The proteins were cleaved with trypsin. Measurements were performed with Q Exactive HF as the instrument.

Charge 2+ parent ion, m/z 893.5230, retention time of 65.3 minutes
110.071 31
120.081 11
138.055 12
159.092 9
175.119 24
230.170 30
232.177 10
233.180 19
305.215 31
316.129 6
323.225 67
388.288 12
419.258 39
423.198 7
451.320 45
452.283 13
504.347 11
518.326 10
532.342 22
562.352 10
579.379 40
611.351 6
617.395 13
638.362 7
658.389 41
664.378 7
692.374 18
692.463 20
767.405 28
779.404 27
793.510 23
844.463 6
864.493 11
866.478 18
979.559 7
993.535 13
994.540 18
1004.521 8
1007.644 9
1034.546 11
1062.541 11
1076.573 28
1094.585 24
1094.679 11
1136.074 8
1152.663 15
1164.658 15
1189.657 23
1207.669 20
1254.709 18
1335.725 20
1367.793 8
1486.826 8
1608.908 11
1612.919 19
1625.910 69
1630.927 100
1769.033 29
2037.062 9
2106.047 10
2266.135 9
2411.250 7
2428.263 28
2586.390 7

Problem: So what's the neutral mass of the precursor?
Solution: Applying (m/z − 1.00728) × 2 yields 1785.031 Da.

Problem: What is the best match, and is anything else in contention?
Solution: (+304.21)-NIC(+57.02)SLTTIQK(+304.21)
Conf.: confident
Could also be: nothing close

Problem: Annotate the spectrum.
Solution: y1 (451.32) | y2 (579.38) | y3 (692.46) | y4 (793.51) | y6 (1007.64) | y7 (1094.68) | y8 (1254.71) | y9 (1367.79) | b1 (419.26) | b2 (532.34) | b3 (692.37) | b4 (779.40) | b6 (993.54) | b7 (1094.59) | b8 (1207.67) | b9 (1335.73) | y2-NH3 (562.35) | b7-H2O (1076.57) | b8-H2O (1189.66) | a2 (504.35) | a3 (664.38) | tag ion (305.22)

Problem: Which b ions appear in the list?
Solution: b1, b2, b3, b4, b6, b7, b8 and b9.

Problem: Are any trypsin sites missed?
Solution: No site was missed.

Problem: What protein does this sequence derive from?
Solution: WD repeat domain phosphoinositide-interacting protein 2 (Wipi2, Q6AY57), residues 314 to 323.

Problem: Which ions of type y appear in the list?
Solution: y1, y2, y3, y4, y6, y7, y8 and y9.